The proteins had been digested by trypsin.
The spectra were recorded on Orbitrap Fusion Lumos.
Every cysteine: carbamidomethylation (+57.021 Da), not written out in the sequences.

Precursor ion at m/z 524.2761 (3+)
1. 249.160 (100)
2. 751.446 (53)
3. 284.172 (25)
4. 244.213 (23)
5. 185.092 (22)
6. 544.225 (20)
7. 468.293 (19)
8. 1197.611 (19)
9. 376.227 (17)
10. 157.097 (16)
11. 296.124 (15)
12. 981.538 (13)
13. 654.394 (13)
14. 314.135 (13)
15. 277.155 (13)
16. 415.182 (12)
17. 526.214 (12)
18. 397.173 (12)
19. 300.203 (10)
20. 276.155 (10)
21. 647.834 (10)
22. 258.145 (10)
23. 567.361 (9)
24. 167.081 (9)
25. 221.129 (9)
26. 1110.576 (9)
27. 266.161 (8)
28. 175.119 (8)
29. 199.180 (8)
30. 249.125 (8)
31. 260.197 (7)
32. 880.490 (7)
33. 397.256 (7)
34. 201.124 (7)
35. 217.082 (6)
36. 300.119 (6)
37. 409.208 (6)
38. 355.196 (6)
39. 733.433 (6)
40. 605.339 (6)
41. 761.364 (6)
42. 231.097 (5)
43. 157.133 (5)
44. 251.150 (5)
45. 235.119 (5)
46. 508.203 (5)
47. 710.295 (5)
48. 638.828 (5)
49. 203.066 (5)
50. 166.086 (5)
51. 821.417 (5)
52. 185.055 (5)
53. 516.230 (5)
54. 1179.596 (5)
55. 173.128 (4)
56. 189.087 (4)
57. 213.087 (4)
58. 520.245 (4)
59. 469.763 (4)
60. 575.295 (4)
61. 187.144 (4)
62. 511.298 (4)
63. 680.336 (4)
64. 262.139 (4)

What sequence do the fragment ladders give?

The 3+ precursor ion, m/z 524.2761, has neutral mass 1569.806 Da.

y fragments, read from the C-terminus, starting with one water and one proton (19.018):
y2 284.172: +265.154 = tentatively H + K, order unknown
y3 397.256: +113.084 = L/I
y4 468.293: +71.037 = A
y5 567.361: +99.068 = V
y6 654.394: +87.033 = S
y7 751.446: +97.052 = P
y8 880.490: +129.044 = E
y9 981.538: +101.048 = T
y10 1110.576: +129.038 = E
y11 1197.611: +87.035 = S
MH+ minus the last y ion: 373.20 = unidentified residues

Putting the steps together: {373.20}SETEPSVAL{265.154}. This is not a full sequence. Leu and Ile weigh the same, so both are written L.

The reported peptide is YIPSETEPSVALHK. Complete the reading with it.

373.20 = YIP (calculated 373.200)
265.154 = HK (calculated 265.154)
Total: 1569.804 Da calculated, 1569.806 Da from the precursor.

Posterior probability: 0.99
Assignments: 157.097 int PS-CO, 167.081 int PS-H2O, 185.092 int PS, 189.087 int SE-CO, 213.087 int ET-H2O, 217.082 int SE, 231.097 int ET, 249.160 a2+, 251.150 int LH, 258.145 int SVA, 266.161 y2-H2O+, 277.155 b2+, 284.172 y2+, 296.124 int PSE-H2O, 314.135 int PSE, 355.196 int PSVA, 376.227 y7++, 397.256 y3+, 415.182 int PSET, 468.293 y4+, 544.225 int PSETE, 567.361 y5+, 605.339 int PSVALH, 638.828 y12-H2O++, 647.834 y12++, 654.394 y6+, 733.433 y7-H2O+, 751.446 y7+, 880.490 y8+, 981.538 y9+, 1110.576 y10+, 1179.596 y11-H2O+, 1197.611 y11+